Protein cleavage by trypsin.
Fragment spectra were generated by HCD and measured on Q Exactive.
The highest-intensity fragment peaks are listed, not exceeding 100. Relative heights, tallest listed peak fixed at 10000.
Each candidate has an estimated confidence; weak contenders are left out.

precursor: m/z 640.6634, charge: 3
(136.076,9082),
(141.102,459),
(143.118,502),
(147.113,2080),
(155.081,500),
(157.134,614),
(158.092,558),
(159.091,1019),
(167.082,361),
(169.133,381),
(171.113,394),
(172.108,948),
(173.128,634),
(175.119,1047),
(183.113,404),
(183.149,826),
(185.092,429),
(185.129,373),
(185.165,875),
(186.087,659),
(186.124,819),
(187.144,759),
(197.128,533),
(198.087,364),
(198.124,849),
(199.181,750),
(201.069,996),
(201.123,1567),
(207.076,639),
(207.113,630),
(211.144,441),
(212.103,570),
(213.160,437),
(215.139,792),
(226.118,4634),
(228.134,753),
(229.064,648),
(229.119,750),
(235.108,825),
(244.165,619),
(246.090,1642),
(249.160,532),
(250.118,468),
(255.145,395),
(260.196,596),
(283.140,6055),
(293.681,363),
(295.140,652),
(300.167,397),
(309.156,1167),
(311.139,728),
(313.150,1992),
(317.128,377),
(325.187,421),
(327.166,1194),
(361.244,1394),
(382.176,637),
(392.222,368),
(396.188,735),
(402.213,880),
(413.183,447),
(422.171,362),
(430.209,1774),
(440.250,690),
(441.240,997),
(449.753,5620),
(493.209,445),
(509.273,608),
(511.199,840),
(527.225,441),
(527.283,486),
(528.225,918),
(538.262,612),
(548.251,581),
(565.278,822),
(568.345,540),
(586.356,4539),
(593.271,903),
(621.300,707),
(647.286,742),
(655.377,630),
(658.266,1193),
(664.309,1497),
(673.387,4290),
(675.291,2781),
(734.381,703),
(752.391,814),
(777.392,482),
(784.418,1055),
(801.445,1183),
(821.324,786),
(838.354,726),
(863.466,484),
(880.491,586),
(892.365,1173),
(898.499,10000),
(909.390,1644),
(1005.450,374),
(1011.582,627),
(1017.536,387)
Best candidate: MNPGQFYALPQSPQTLK
Confidence: secure, 99%
PTMs: none; Chemical formula: C87H134N22O25S; Calculated mass: 1918.9611 Da; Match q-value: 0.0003; Order not shown by the fragments: M1-N2, P3-Q5, P13-Q14
Assigned peaks:
immonium Y 136.076
y_1 147.113
PG internal 155.081
AL-CO internal 157.134
GQ-CO internal 158.092
SP-H2O internal 167.082
LP-CO internal 183.149
SP internal 185.092
AL internal 185.129
GQ internal 186.087
TL-CO internal 187.144
TL-H2O internal 197.128
PQ-CO internal 198.124
YA-CO internal 207.113
LP internal 211.144
NP internal 212.103
TL internal 215.139
PQ internal 226.118
b_2-NH3 229.064
YA internal 235.108
b_2 246.090
y_2 260.196
PGQ internal 283.140
y_5^2 293.681
PQS-H2O internal 295.140
PQT-H2O internal 309.156
FY internal 311.139
PQS internal 313.150
PQT internal 327.166
y_3 361.244
FYA internal 382.176
y_7-H2O^2 392.222
PGQF internal 430.209
PQTL internal 440.250
y_8-NH3^2 441.240
y_8^2 449.753
b_5-NH3 511.199
b_5 528.225
PQSPQ internal 538.262
y_5-H2O 568.345
y_5 586.356
PGQFY internal 593.271
y_6-H2O 655.377
b_6-NH3 658.266
PGQFYA internal 664.309
y_6 673.387
b_6 675.291
y_13-NH3^2 752.391
y_7-NH3 784.418
y_7 801.445
b_7-NH3 821.324
b_7 838.354
y_8-H2O 880.491
b_8-NH3 892.365
y_8 898.499
b_8 909.390
b_9-NH3 1005.450
y_9 1011.582